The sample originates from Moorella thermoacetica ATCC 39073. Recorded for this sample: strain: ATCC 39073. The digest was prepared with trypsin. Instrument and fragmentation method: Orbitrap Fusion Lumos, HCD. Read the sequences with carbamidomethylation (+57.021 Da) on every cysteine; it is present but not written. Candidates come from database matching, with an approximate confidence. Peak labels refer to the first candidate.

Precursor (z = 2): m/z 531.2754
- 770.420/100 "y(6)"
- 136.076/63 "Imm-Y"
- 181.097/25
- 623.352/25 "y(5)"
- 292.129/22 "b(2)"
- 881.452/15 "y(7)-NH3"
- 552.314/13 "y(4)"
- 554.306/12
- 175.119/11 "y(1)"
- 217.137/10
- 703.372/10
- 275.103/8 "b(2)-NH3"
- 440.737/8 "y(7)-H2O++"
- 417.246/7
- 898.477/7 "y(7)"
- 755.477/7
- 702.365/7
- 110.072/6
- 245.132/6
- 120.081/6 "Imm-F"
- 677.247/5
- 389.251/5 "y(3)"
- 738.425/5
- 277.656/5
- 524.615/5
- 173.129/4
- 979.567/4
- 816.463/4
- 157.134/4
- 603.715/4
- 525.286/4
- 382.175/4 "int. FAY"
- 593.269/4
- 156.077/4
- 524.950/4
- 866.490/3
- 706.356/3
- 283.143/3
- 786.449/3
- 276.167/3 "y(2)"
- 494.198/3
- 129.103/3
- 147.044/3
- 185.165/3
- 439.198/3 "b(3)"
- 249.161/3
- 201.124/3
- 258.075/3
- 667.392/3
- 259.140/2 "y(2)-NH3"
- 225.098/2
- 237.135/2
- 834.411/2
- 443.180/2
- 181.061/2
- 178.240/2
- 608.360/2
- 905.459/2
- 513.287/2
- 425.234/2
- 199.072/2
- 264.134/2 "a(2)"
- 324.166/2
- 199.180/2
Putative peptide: YQFAYITR
Confidence: secure, 99%
Modified residues: none
Calculated mass: 1060.5342 Da
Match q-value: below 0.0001
Neutral mass: 1060.536 Da
Likely interfering peptide: ESASHVLQALHLER (3+, m/z 530.62): y(3) 417.246, y(4) 554.306, y(5) 667.392, y(6) 738.425, y(7) 866.490, y(8) 979.567